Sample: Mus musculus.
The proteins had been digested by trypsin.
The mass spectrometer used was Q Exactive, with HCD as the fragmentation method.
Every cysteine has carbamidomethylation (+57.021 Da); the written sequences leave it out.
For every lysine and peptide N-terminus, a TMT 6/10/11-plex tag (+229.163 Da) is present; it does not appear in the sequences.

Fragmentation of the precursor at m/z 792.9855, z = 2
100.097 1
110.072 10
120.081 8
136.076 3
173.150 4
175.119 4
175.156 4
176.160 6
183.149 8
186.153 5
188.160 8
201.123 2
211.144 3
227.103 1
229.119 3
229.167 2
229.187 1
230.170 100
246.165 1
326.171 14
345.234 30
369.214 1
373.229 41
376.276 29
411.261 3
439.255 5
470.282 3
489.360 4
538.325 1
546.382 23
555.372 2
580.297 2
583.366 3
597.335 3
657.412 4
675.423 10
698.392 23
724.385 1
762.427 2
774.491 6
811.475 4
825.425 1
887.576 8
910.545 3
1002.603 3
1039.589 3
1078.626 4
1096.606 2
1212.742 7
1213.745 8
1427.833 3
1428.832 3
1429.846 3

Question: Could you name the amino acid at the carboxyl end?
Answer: That is lysine (K).

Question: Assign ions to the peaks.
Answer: 183.149 internal PI-CO, 201.123 internal ID-CO, 211.144 internal PI, 229.119 internal ID, 230.170 intact tag, 326.171 internal PID, 345.234 a1, 373.229 b1, 376.276 y1, 439.255 internal PIDI, 470.282 b2, 489.360 y2, 538.325 internal PIDIV, 546.382 y3, 555.372 a3, 583.366 b3, 657.412 y4-H2O, 675.423 y4, 698.392 b4, 774.491 y5, 811.475 b5, 887.576 y6, 910.545 b6, 1002.603 y7, 1039.589 b7, 1096.606 b8, 1212.742 y9, 1213.745 y9 iso1

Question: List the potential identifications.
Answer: E(+14.02)PIDIVEGIK
Confidence: 90%
Close rivals: none

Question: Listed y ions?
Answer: y1, y2, y3, y4, y5, y6, y7 and y9.